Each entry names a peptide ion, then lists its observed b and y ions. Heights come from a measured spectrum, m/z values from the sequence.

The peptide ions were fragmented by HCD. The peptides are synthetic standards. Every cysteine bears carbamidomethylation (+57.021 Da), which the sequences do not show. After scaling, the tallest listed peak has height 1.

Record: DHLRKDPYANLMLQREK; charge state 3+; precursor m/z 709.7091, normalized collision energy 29
147.113|1.00 = y1,253.093|0.28 = b2,276.155|0.11 = y2,383.204|0.32 = b6^2,513.262|0.27 = b8^2,
548.780|0.45 = b9^2,560.315|0.19 = y4,605.802|0.16 = b10^2,662.344|0.32 = b11^2,673.399|0.59 = y5,
681.864|0.42 = y11^2,727.864|0.16 = b12^2,765.400|0.46 = b6,804.440|0.84 = y6,917.524|0.30 = y7,
1102.604|0.18 = y9

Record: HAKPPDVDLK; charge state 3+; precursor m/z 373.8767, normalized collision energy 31
147.113|0.87 = y1,209.103|0.76 = b2,217.629|0.20 = b4^2,260.197|1.00 = y2,266.156|0.05 = b5^2,
323.669|0.76 = b6^2,337.198|0.20 = b3,343.690|0.04 = y6^2,373.203|0.22 = b7^2,375.224|0.13 = y3,
392.216|0.13 = y7^2,430.717|0.80 = b8^2,474.292|0.12 = y4,487.259|0.01 = b9^2,589.319|0.11 = y5,
646.331|0.09 = b6,686.372|0.23 = y6,783.425|0.19 = y7,860.426|0.04 = b8

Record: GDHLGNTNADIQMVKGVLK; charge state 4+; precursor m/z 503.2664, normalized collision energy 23
147.113|0.05 = y1,260.197|0.03 = y2,297.635|0.02 = b6^2,310.115|0.03 = b3,348.159|0.09 = b7^2,
387.749|0.02 = y7^2,401.237|0.05 = y11^3,405.180|0.13 = b8^2,416.287|0.03 = y4,423.199|0.05 = b4,
439.252|0.04 = y12^3,440.699|0.07 = b9^2,451.778|0.17 = y8^2,472.934|0.11 = y13^3,480.220|0.06 = b5,
508.320|0.58 = y9^2,544.382|0.02 = y5,565.834|0.75 = y10^2,594.263|0.21 = b6,601.352|1.00 = y11^2,
658.374|0.34 = y12^2,695.311|0.11 = b7,708.898|0.03 = y13^2,774.491|0.03 = y7,809.354|0.04 = b8,
902.549|0.02 = y8

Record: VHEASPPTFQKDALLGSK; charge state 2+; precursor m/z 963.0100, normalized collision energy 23
237.135|0.27 = b2,291.166|0.14 = y3,366.177|0.37 = b3,404.250|0.07 = y4,437.214|0.27 = b4,
524.246|1.00 = b5,588.372|0.15 = y6,701.390|0.16 = y13^2,780.425|0.07 = y15^2,844.946|0.51 = y16^2,
889.957|0.15 = b17^2,913.476|0.16 = y17^2,1304.721|0.07 = y12,1337.648|0.14 = b12,1401.774|0.92 = y13,
1488.806|0.23 = y14,1559.843|0.14 = y15

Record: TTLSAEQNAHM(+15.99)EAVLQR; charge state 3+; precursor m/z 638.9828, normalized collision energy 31
203.103|0.46 = b2,303.178|0.08 = y2,316.187|0.02 = b3,403.219|0.04 = b4,416.262|0.17 = y3,
500.256|0.11 = y8^2,515.330|0.09 = y4,535.774|0.05 = y9^2,586.367|0.11 = y5,592.796|0.10 = y10^2,
603.298|0.01 = b6,656.825|0.13 = y11^2,715.410|0.14 = y6,721.346|0.24 = y12^2,756.865|0.40 = y13^2,
800.381|1.00 = y14^2,856.923|0.47 = y15^2,862.445|0.13 = y7,907.447|0.04 = y16^2,999.504|0.14 = y8,
1070.541|0.06 = y9,1184.584|0.06 = y10,1312.643|0.01 = y11

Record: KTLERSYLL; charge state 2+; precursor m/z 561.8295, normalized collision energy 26
132.102|0.09 = y1,230.150|0.07 = b2,245.186|0.12 = y2,343.234|0.02 = b3,439.740|0.15 = b7^2,
472.277|0.03 = b4,496.282|1.00 = b8^2,628.378|0.02 = b5,651.382|0.07 = y5,715.410|0.03 = b6,
780.425|0.13 = y6,878.473|0.14 = b7,893.509|0.50 = y7,991.557|0.10 = b8,994.557|0.91 = y8

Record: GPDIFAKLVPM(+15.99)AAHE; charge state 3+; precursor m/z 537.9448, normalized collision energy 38
148.060|0.05 = y1,155.081|0.32 = b2,270.108|1.00 = b3,285.119|0.68 = y2,336.145|0.32 = y6^2,
356.156|0.16 = y3,383.193|0.07 = b4,385.679|0.01 = y7^2,421.742|0.01 = b8^2,427.194|0.18 = y4,
442.221|0.03 = y8^2,506.268|0.04 = y9^2,530.261|0.04 = b5,541.787|0.02 = y10^2,574.229|0.09 = y5,
601.298|0.06 = b6,615.321|0.03 = y11^2,671.282|0.66 = y6,671.863|0.01 = y12^2,729.393|0.05 = b7,
770.350|0.10 = y7,842.477|0.12 = b8,883.434|0.07 = y8,941.545|0.02 = b9,1011.529|0.02 = y9,
1082.566|0.01 = y10,1229.635|0.01 = y11

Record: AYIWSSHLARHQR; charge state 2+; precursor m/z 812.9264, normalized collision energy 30
175.119|1.00 = y1,235.108|0.82 = b2,303.178|0.24 = y2,348.192|0.44 = b3,440.236|0.56 = y3,
459.262|0.23 = y7^2,502.778|0.19 = y8^2,534.271|0.09 = b4,546.294|0.14 = y9^2,596.338|0.07 = y4,
621.303|0.08 = b5,639.334|0.44 = y10^2,667.375|0.10 = y5,695.876|0.19 = y11^2,725.871|0.17 = b12^2,
777.408|0.17 = y12^2,780.459|0.08 = y6,845.394|0.18 = b7,958.478|0.12 = b8,1004.550|0.09 = y8,
1029.515|0.13 = b9,1185.616|0.33 = b10,1277.661|0.14 = y10,1322.675|0.11 = b11,1450.734|0.44 = b12